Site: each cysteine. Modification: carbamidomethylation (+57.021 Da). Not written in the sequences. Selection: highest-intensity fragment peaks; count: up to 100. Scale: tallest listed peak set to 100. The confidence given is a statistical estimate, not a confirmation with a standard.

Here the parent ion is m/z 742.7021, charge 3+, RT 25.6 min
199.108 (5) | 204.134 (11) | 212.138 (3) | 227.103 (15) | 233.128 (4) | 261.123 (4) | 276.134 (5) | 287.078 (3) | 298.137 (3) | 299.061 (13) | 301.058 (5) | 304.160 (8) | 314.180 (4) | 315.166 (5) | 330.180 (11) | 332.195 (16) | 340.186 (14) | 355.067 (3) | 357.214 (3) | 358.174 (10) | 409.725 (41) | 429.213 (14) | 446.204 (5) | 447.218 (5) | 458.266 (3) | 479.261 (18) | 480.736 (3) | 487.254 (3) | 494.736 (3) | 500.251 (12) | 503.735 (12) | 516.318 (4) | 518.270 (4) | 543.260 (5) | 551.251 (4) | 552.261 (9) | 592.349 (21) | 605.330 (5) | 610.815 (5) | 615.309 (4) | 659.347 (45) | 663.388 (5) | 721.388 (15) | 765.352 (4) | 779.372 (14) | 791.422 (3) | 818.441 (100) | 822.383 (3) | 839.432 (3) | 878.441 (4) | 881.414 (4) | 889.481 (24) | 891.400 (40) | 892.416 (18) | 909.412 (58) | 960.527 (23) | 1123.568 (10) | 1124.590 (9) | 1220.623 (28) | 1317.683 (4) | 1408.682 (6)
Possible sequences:
* KLDTFCGSPPYAAPELFQGK | 0.99
Modified residues: only the fixed ones; Formula: C102H152N24O30S; Monoisotopic mass: 2225.0827 Da; Precursor mass error: +0.8 ppm; Cleavages seen: 16 of 19
Fragment matches: y7 = 818.44; b8 = 909.41; y12^2 = 659.35; y7^2 = 409.73; b8-18 = 891.40; y11 = 1220.62; y8 = 889.48; y9 = 960.53; y5 = 592.35; y4 = 479.26; y3 = 332.20; internal PE = 227.10; y6 = 721.39; b3-17 = 340.19; internal PPYA = 429.21; internal PPYAA = 500.25; b9^2 = 503.74; y2 = 204.13; y10 = 1123.57; internal PPY = 358.17; b10^2 = 552.26; b8-18^2 = 446.20; y3-17 = 315.17; internal PE-28 = 199.11; y11^2 = 610.82; b10-18^2 = 543.26; internal FQ = 276.13; b5 = 605.33; y3-18 = 314.18; a8 = 881.41; internal PY-28 = 233.13; internal PY = 261.12; b6 = 765.35; y12 = 1317.68; b3 = 357.21; internal PELF = 487.25; b7 = 822.38; b9-18^2 = 494.74; b4 = 458.27

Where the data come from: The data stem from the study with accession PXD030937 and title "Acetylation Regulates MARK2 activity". Source species: Homo sapiens. Sample conditions: strain: 293A; material: immunopurified MARK2 gel band from transfected cells; genotype: MARK2-K82R (kinase inactive) overexpression. Peptides were produced with trypsin as the protease. The spectra come from Q Exactive HF, and fragmentation was by HCD.